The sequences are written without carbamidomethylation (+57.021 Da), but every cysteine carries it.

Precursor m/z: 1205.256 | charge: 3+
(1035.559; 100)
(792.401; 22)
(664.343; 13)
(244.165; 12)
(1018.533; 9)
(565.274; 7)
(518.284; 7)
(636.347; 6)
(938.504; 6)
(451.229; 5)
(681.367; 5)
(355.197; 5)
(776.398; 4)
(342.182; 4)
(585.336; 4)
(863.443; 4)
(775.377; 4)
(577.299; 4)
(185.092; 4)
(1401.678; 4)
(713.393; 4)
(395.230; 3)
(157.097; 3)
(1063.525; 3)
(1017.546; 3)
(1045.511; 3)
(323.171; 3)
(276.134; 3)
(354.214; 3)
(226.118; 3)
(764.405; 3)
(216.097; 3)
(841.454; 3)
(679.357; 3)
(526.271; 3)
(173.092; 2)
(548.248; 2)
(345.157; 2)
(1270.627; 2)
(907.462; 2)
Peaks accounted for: 244.165 y2, 585.336 y5, 713.393 y6, 841.454 y7, 938.504 y8, 1035.559 y9, 518.284 y9++, 1063.525 b10, 354.214 y3-H2O, 355.197 y3-NH3, 1018.533 y9-NH3, 577.299 b6-H2O, 1045.511 b10-H2O, 1270.627 b12-H2O, 173.092 a2, 157.097 internal PS-CO, 185.092 internal PS, 216.097 internal SQ, 226.118 internal PQ, 276.134 internal QF, 323.171 internal PPQ, 342.182 internal PLM, 395.230 internal PSPL, 451.229 internal PPQQ, 526.271 internal PSPLM, 565.274 internal PPQQN, 664.343 internal PPQQNV, 679.357 internal PLMIHS
Candidate peptides: {"EAPSPLMIHSPQM(+15.99)SQFQSLTHQSPPQQNVQPK": "tentative, 60%"}
Observed mass: 3612.746 Da

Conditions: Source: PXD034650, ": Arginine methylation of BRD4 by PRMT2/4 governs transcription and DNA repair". Species: Homo sapiens. Enzyme used for proteolysis: trypsin. Acquisition details: instrument Orbitrap Fusion Lumos, fragmentation HCD.